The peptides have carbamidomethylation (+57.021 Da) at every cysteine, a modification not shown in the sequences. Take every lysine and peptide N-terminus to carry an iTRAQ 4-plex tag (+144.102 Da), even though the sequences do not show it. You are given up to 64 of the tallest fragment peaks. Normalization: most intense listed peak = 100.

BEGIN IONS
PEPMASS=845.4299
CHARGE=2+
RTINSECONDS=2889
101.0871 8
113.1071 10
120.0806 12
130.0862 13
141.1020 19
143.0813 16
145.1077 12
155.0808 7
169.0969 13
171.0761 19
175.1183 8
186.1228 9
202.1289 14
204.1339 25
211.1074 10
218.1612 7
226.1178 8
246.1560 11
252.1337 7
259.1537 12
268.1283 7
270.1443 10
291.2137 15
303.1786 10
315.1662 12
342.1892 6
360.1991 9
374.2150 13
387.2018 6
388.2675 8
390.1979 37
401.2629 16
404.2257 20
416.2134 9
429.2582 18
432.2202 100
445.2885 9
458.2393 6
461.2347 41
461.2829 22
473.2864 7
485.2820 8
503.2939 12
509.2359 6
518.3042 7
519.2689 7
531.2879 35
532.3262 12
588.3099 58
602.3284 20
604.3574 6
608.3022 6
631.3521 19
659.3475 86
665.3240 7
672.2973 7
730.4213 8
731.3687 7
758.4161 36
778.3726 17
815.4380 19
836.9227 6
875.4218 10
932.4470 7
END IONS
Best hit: NTIEETGNLAEQAR
P(correct): 90%
Modifications: only the fixed ones
Formula: C66[13C]3H116N21[15N]O27
Calculated mass: 1688.8451 Da
Mass error: +0.1 ppm
Bonds covered: 8 of 13
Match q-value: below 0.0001
From protein: Laminin subunit gamma-1 (LAMC1, P11047)
Organism: Homo sapiens
Precursor neutral mass: 1688.845 Da
Fragment annotation:
| m/z | ion |
|---|---|
| 145.1077 | cleaved tag |
| 175.1183 | y1 |
| 246.1560 | y2 |
| 259.1537 | b1 |
| 342.1892 | b2-H2O |
| 360.1991 | b2 |
| 374.2150 | y3 |
| 445.2885 | a3 |
| 473.2864 | b3 |
| 602.3284 | b4 |
| 731.3687 | b5 |
| 836.9227 | p-NH3(2+) |

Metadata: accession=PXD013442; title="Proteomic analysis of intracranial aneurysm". The sample material stems from Homo sapiens. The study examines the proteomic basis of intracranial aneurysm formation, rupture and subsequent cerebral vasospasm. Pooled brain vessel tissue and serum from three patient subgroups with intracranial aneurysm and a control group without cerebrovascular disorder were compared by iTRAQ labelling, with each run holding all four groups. Sample conditions: material: brain vessel tissue; groups in itraq mix: control and three intracranial aneurysm subgroups (pooled). Digestion was done with trypsin. Which instrument and fragmentation? LTQ Orbitrap and HCD.